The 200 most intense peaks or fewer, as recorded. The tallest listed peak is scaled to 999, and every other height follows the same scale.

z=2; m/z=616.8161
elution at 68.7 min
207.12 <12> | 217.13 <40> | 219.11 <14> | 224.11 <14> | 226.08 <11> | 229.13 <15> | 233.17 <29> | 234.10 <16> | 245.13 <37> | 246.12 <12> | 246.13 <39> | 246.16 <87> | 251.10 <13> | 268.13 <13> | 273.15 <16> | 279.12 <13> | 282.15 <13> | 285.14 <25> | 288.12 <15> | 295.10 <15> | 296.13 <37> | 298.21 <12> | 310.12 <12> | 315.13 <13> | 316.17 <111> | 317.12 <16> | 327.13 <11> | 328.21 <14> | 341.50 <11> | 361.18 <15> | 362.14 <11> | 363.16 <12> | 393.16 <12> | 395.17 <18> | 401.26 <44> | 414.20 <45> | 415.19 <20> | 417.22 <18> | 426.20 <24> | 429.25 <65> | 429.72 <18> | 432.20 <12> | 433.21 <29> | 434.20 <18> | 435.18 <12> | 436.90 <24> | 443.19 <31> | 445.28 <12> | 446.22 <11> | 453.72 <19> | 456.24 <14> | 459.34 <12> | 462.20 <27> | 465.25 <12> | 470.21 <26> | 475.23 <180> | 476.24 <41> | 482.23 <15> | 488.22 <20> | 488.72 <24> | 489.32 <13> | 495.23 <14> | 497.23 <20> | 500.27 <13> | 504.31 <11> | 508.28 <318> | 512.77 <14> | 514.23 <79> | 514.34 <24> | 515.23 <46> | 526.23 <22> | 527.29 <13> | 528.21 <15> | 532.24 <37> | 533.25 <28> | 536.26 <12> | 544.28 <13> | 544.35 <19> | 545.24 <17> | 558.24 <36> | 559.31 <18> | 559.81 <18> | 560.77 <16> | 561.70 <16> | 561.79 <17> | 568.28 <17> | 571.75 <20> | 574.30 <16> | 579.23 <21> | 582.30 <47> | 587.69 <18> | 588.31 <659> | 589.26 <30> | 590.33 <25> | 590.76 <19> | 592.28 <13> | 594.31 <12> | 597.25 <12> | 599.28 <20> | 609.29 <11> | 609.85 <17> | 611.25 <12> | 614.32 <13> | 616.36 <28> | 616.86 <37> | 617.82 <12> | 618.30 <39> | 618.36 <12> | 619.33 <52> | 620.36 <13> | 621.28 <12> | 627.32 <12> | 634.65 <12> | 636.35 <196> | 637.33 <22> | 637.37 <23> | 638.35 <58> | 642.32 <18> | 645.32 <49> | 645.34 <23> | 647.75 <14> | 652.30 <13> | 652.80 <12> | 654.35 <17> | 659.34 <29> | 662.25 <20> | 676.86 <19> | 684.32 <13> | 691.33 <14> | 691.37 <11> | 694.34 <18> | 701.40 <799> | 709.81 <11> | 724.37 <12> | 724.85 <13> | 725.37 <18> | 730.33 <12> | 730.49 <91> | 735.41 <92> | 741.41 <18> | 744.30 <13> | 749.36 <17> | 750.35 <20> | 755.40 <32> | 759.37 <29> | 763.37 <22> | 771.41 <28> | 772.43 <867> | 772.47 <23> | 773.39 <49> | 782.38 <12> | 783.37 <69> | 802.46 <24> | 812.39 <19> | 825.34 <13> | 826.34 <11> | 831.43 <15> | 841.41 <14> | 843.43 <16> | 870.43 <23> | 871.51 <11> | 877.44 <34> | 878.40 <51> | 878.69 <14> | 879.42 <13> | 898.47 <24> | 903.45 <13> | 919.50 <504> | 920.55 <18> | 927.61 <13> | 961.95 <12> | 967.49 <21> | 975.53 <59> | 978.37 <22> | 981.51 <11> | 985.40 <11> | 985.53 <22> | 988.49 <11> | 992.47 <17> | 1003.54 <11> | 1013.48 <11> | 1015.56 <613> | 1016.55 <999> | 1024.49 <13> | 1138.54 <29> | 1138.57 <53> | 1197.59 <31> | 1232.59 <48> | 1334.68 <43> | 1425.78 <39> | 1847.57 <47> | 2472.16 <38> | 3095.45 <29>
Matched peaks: y9 = 1016.55, y7 = 772.43, y6 = 701.40, y5 = 588.31, y8 = 919.50, y4 = 475.23, PFA internal = 316.17, y2 = 246.16, b5-H2O = 514.23, PFAI internal = 429.25, b6 = 645.32, b5-H2O isotope = 515.23, LNDA internal = 414.20, PF-CO internal = 217.13, b5 = 532.24, b3-H2O = 296.13, PF internal = 245.13, y7-NH3 = 755.40, b4-H2O = 443.19, y10++ isotope = 559.81, y10++ = 559.31, y2-NH3 = 229.13, y3 = 361.18, FA internal = 219.11, y9-NH3++ = 500.27, AIL internal = 298.21, b6-H2O = 627.32, FAIL internal = 445.28
Top candidate: DTPFAILNDAR (confidence 50%) or DTPFALLNDAR (confidence 50%)
These differ only by I and L, which have the same mass.
Observed mass: 1231.618 Da

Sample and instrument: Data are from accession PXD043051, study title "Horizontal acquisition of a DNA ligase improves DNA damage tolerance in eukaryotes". Sample species: Adineta vaga. The sample: material: whole animal soluble protein extract. Digestion was done with trypsin. Analysis was carried out on timsTOF Pro.